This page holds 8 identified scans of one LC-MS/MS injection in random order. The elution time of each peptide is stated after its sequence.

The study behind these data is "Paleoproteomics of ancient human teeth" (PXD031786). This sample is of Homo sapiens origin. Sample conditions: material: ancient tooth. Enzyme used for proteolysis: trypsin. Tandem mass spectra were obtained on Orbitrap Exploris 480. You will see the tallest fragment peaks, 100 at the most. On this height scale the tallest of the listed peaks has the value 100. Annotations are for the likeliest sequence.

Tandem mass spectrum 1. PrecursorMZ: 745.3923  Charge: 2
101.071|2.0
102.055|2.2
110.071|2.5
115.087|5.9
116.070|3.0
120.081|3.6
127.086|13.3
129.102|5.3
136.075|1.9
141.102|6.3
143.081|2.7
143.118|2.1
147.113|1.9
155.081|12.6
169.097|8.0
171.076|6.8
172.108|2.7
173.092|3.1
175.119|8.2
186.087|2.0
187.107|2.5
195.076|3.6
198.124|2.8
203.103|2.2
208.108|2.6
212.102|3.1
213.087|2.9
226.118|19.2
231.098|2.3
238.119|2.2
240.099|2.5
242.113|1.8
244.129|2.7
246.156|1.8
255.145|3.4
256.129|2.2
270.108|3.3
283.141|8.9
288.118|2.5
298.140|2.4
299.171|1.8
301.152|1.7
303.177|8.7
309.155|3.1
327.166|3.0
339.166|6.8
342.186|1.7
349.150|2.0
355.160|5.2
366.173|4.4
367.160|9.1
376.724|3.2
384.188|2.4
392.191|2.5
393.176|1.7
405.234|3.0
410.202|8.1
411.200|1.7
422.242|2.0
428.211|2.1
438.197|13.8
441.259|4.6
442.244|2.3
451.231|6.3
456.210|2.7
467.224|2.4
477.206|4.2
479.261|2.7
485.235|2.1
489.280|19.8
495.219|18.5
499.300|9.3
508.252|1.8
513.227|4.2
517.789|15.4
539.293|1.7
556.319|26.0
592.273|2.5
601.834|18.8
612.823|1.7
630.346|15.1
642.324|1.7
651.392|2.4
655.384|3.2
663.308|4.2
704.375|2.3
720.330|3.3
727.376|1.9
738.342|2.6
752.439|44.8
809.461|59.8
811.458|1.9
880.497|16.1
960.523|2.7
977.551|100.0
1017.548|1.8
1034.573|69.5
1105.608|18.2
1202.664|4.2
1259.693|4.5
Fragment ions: 977.551 is y11 | 1034.573 is y12 | 809.461 is y9 | 752.439 is y8 | 556.319 is y6 | 489.280 is y11^2+ | 226.118 is int GPA | 601.834 is y14^2+ | 495.219 is b6-H2O | 1105.608 is y13 | 880.497 is y10 | 517.789 is y12^2+ | 630.346 is y15^2+ | 438.197 is b5-H2O | 127.086 is int GP-CO | 155.081 is int GP | 499.300 is y5 | 367.160 is b4-H2O | 283.141 is int GPAG | 303.177 is y3 | 175.119 is y1 | 169.097 is int PA | 141.102 is int PA-CO | 451.231 is int PAGPAG | 1259.693 is y15 | 663.308 is b8-H2O | 1202.664 is y14 | 513.227 is b6 | 270.108 is b3-H2O | 720.330 is b9-H2O | 376.724 is y8^2+ | 655.384 is y7 | 327.166 is int TGPA | 405.234 is y9^2+ | 213.087 is b2-H2O | 960.523 is y11-NH3 | 456.210 is b5 | 479.261 is int PAGPVG | 738.342 is b9 | 592.273 is b7-H2O | 288.118 is b3 | 231.098 is b2 | 203.103 is a2 | 102.055 is a1 | 256.129 is int TGP | 238.119 is int TGP-H2O | 485.235 is a6 | 428.211 is a5 | 422.242 is int PAGPV | 246.156 is y2 | 1017.548 is y12-NH3 | 539.293 is y6-NH3
Proposed peptides:
1. ETGPAGPAGPVGPVGAR (confidence 99%)
Retention time: 16.4 min

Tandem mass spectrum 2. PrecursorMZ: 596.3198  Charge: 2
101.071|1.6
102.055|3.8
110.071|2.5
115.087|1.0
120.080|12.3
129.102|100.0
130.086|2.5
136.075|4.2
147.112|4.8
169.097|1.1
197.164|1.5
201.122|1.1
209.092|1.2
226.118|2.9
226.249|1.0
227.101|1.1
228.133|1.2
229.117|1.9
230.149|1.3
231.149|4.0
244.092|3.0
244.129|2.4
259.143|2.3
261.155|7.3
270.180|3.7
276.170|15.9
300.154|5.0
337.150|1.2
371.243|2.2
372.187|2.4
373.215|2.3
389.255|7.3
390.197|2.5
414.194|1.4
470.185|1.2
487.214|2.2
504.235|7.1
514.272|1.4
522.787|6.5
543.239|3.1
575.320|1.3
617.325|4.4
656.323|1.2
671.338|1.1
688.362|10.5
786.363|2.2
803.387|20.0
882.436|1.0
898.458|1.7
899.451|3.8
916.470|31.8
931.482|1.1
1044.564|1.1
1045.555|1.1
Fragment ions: 129.102 is y1-H2O | 916.470 is y8 | 803.387 is y7 | 276.170 is b2 | 120.080 is imm F | 688.362 is y6 | 261.155 is y2 | 389.255 is b3 | 504.235 is y4 | 522.787 is y9^2+ | 300.154 is int IDA | 147.112 is y1 | 617.325 is y5 | 899.451 is y8-NH3 | 102.055 is imm E | 244.092 is int NE | 130.086 is y1-NH3 | 390.197 is y3 | 372.187 is y3-H2O | 244.129 is y2-NH3 | 259.143 is b2-NH3 | 786.363 is y7-NH3 | 371.243 is b3-H2O | 487.214 is y4-NH3 | 229.117 is int ID | 898.458 is y8-H2O | 414.194 is int DALN | 575.320 is b5 | 228.133 is int LN | 1044.564 is y9 | 931.482 is b8 | 671.338 is y6-NH3 | 201.122 is int ID-CO
Proposed peptides:
1. FKIDALNENK (confidence 99%)
Retention time: 22.1 min

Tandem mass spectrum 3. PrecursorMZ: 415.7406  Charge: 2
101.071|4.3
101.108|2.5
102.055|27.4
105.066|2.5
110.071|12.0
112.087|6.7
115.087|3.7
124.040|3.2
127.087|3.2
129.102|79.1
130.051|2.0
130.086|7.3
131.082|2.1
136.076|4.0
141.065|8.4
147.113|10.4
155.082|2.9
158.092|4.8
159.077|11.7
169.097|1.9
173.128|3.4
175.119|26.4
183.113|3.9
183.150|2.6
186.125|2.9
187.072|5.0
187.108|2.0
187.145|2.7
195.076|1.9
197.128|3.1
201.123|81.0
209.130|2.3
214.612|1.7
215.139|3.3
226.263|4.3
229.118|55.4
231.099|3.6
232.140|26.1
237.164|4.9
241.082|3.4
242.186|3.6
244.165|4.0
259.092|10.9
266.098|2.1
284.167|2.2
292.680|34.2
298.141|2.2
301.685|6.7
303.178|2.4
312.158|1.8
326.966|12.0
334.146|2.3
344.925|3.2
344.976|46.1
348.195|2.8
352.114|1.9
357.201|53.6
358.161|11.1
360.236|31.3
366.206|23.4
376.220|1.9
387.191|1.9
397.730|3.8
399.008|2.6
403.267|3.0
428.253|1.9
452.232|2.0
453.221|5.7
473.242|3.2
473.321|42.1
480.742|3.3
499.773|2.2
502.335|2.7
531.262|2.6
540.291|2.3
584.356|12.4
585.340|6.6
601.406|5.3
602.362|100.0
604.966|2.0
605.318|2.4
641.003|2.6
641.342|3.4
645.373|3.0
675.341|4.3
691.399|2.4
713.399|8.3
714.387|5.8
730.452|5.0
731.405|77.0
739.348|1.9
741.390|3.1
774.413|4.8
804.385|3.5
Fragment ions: 602.362 is y5 | 201.123 is a2 | 731.405 is y6 | 229.118 is b2 | 357.201 is y6-H2O^2+ | 473.321 is y4 | 292.680 is y5-H2O^2+ | 360.236 is y3 | 102.055 is imm E | 175.119 is y1 | 232.140 is y2 | 366.206 is y6^2+ | 584.356 is y5-H2O | 358.161 is b3 | 259.092 is int EE | 713.399 is y6-H2O | 112.087 is imm R-NH3 | 301.685 is y5^2+ | 585.340 is y5-NH3 | 237.164 is y4^2+ | 158.092 is y1-NH3 | 242.186 is int LK | 231.099 is int EE-CO | 241.082 is int EE-H2O | 186.125 is int KG | 101.108 is imm K | 428.253 is int ELKG
Proposed peptides:
1. VEELKGR (confidence 99%)
Retention time: 6.5 min

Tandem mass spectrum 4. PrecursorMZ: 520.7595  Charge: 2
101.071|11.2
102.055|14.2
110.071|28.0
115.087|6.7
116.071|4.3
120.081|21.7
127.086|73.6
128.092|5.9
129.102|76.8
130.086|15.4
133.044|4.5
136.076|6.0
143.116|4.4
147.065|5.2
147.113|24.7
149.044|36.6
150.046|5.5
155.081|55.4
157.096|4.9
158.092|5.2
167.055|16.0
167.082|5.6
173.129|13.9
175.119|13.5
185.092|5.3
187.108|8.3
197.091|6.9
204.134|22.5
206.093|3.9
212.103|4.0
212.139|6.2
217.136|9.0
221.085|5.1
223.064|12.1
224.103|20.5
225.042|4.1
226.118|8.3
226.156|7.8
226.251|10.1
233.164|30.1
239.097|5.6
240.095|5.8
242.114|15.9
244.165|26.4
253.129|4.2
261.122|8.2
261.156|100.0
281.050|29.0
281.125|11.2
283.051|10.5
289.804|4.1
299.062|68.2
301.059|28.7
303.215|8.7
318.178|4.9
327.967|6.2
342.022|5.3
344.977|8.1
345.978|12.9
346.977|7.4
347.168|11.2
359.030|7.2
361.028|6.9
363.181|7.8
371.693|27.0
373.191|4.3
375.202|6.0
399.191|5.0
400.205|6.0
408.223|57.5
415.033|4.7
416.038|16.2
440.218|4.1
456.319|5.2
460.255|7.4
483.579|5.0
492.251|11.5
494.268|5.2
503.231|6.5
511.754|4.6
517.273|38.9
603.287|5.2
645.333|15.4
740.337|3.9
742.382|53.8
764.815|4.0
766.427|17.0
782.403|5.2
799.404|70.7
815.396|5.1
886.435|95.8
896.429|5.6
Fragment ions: 886.435 is y9 | 127.086 is a2 | 799.404 is y8 | 155.081 is b2 | 742.382 is y7 | 517.273 is y5 | 371.693 is y7^2+ | 224.103 is b3-H2O | 242.114 is b3 | 645.333 is y6 | 492.251 is y10^2+ | 347.168 is y3 | 281.125 is b4-H2O | 101.071 is imm Q | 363.181 is y7-NH3^2+ | 460.255 is y4 | 400.205 is y8^2+ | 128.092 is a2 13C | 511.754 is precursor-H2O^2+
Proposed peptides:
1. GPSGPQGIRGD (confidence 99%)
Retention time: 10.1 min

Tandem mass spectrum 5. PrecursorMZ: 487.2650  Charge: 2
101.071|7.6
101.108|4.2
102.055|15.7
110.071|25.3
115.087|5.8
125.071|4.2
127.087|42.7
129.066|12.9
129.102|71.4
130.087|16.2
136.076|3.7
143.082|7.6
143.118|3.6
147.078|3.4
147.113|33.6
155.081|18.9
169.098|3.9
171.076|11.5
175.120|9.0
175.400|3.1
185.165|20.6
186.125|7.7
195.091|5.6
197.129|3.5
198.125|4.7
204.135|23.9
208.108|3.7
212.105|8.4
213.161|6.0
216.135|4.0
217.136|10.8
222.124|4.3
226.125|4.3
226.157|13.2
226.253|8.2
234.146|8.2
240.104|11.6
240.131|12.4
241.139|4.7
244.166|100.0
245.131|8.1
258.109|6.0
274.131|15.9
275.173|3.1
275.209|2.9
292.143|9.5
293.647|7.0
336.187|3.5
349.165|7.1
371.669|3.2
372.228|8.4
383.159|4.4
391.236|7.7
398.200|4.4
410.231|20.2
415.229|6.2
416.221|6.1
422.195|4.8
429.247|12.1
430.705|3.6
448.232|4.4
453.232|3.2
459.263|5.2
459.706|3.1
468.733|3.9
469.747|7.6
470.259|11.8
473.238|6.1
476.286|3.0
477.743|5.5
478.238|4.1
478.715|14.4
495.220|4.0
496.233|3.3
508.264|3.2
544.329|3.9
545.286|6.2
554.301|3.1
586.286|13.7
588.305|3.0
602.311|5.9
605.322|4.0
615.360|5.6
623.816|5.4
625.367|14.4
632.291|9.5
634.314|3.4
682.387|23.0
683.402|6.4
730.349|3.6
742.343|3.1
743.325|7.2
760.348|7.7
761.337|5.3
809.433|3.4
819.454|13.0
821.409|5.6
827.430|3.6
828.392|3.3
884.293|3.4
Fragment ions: 129.102 is y1-H2O | 127.087 is a2 | 147.113 is y1 | 110.071 is imm H | 204.135 is y2 | 682.387 is y8 | 410.231 is y9^2+ | 155.081 is b2 | 130.087 is y1-NH3 | 274.131 is b3-H2O | 625.367 is y7 | 819.454 is y9 | 429.247 is y5 | 292.143 is b3 | 372.228 is y4 | 186.125 is y2-H2O | 349.165 is b4 | 545.286 is b6 | 602.311 is b7 | 101.108 is imm K | 827.430 is b10 | 275.173 is y3
Proposed peptides:
1. GPHGPVGPAGK (confidence 99%)
Retention time: 6.5 min

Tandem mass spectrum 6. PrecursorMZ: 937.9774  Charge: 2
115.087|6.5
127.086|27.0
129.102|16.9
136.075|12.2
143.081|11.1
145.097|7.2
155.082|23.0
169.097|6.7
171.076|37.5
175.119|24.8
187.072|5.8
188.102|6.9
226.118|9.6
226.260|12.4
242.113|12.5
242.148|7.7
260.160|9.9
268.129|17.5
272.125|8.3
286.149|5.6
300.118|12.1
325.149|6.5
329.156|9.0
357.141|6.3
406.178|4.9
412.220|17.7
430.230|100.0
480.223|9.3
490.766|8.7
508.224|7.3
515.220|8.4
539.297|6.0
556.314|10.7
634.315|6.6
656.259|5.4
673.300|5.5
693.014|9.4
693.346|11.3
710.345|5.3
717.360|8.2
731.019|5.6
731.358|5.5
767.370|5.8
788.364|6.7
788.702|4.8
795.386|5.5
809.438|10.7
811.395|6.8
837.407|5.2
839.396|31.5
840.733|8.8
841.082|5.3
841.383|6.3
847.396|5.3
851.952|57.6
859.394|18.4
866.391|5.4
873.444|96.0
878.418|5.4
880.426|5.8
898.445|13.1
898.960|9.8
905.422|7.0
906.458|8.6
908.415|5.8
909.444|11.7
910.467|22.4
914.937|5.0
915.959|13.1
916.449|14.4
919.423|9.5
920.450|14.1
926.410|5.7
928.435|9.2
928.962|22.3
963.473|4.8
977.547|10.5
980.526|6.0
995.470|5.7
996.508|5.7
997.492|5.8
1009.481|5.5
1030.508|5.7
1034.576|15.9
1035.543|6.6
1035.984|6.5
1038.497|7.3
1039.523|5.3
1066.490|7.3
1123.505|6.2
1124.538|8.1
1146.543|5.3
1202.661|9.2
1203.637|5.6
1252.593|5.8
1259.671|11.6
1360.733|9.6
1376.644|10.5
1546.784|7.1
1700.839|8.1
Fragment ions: 851.952 is y19^2+ | 175.119 is y1 | 928.962 is precursor-H2O^2+ | 1034.576 is y12 | 1259.671 is y15 | 556.314 is y6 | 1376.644 is b16 | 977.547 is y11 | 1360.733 is y16 | 226.118 is int GPA | 1202.661 is y14 | 329.156 is b3 | 515.220 is b5 | 1700.839 is b20 | 1066.490 is b12 | 1038.497 is a12 | 1546.784 is y18 | 841.383 is b9 | 1123.505 is b13 | 539.297 is y6-NH3 | 995.470 is b11 | 286.149 is y3-NH3 | 673.300 is b7 | 656.259 is b7-NH3
Proposed peptides:
1. GDRGETGPAGPAGPVGPVGAR (confidence 99%)
Retention time: 13.9 min

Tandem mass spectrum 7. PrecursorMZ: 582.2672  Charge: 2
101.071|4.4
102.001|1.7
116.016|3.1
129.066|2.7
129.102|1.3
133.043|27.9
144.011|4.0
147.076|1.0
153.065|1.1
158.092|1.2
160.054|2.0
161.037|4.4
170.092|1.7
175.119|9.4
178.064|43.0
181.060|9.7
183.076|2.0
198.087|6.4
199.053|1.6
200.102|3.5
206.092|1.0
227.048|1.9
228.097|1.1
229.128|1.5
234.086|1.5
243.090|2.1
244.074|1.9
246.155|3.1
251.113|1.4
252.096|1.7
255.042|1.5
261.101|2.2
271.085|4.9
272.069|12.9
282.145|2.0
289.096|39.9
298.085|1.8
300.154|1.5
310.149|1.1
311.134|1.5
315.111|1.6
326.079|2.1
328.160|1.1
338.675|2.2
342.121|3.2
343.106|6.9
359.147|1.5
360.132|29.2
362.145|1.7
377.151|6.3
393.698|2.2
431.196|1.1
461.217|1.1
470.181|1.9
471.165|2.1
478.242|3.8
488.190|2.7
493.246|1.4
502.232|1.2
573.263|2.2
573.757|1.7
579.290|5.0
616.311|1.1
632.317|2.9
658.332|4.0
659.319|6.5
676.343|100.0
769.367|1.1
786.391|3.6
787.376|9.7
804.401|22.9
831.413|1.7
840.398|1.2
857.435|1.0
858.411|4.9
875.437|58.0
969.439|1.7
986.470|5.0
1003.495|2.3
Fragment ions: 676.343 is y6 | 875.437 is y8 | 289.096 is b2 | 360.132 is b3 | 133.043 is a1 | 804.401 is y7 | 272.069 is b2-NH3 | 787.376 is y7-NH3 | 175.119 is y1 | 343.106 is b3-NH3 | 659.319 is y6-NH3 | 986.470 is y9-NH3 | 579.290 is y5 | 271.085 is b2-H2O | 858.411 is y8-NH3 | 101.071 is imm Q | 658.332 is y6-H2O | 478.242 is y4 | 786.391 is y7-H2O | 200.102 is int QA | 342.121 is b3-H2O | 246.155 is y2 | 488.190 is b4 | 1003.495 is y9 | 393.698 is y7-H2O^2+ | 261.101 is a2 | 338.675 is y6^2+ | 573.263 is precursor-H2O^2+ | 471.165 is b4-NH3 | 282.145 is int PTT-H2O | 470.181 is b4-H2O | 573.757 is precursor-NH3^2+ | 229.128 is y2-NH3 | 300.154 is int PTT | 493.246 is y9-H2O^2+ | 502.232 is int PTTMA | 158.092 is y1-NH3 | 431.196 is int PTTM | 328.160 is int QAQ | 461.217 is y4-NH3 | 857.435 is y8-H2O
Proposed peptides:
1. C[Carbamidomethyl]QAQPTTMAR (confidence 99%)
Retention time: 9.0 min

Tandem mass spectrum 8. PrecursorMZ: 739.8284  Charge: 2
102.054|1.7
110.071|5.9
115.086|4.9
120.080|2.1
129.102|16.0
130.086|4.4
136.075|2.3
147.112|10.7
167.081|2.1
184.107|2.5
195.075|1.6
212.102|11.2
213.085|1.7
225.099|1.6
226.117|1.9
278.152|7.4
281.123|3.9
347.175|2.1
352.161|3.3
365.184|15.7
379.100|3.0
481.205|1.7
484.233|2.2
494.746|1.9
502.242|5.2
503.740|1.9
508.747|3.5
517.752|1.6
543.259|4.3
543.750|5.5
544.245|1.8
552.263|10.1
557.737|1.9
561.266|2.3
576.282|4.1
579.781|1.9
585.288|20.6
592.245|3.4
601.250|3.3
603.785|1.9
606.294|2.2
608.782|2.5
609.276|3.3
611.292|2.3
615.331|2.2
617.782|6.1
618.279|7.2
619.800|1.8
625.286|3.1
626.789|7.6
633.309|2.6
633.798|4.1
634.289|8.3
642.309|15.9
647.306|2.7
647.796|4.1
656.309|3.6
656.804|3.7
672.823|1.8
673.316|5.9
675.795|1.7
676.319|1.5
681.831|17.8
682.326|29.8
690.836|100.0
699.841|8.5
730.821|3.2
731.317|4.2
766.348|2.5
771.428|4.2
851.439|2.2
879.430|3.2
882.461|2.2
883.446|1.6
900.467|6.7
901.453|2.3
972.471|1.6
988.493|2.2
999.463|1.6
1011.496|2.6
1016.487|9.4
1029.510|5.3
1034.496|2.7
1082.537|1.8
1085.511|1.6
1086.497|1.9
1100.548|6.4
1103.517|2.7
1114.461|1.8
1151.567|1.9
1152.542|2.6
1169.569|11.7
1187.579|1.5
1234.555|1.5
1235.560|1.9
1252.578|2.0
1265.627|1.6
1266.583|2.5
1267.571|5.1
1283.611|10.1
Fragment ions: 690.836 is precursor-H3PO4^2+ | 585.288 is y10-H3PO4^2+ | 129.102 is y1-H2O | 642.309 is y11-H3PO4^2+ | 365.184 is y3 | 1169.569 is y10-H3PO4 | 212.102 is b2 | 147.112 is y1 | 1283.611 is y11-H3PO4 | 552.263 is b10-H3PO4^2+ | 1016.487 is b9-H3PO4 | 278.152 is y2 | 618.279 is b11-H3PO4^2+ 13C | 900.467 is y7 | 1100.548 is y9 | 617.782 is b11-H3PO4^2+ | 110.071 is imm H | 1029.510 is y8 | 502.242 is y4 | 130.086 is y1-NH3 | 731.317 is precursor-NH3^2+ | 771.428 is y6 | 281.123 is b3-H3PO4 | 508.747 is b9-H3PO4^2+ | 592.245 is b10-H2O^2+ | 601.250 is b10^2+ | 352.161 is b4-H3PO4 | 730.821 is precursor-H2O^2+ | 879.430 is b8-H3PO4 | 379.100 is b3 | 1103.517 is b10-H3PO4 | 1011.496 is y8-H2O | 184.107 is a2 | 766.348 is b7-H3PO4 | 484.233 is y4-H2O | 615.331 is y5 | 882.461 is y7-H2O | 347.175 is y3-H2O | 1235.560 is b11-H3PO4 13C | 557.737 is b9^2+ | 1082.537 is y9-H2O | 1114.461 is b9 | 102.054 is imm E | 481.205 is b5-H3PO4 | 195.075 is b2-NH3 | 883.446 is y7-NH3 | 225.099 is int HS | 1234.555 is b11-H3PO4
Proposed peptides:
1. PNS[Phospho]AEERLHSMK (confidence 99%)
Retention time: 20.5 min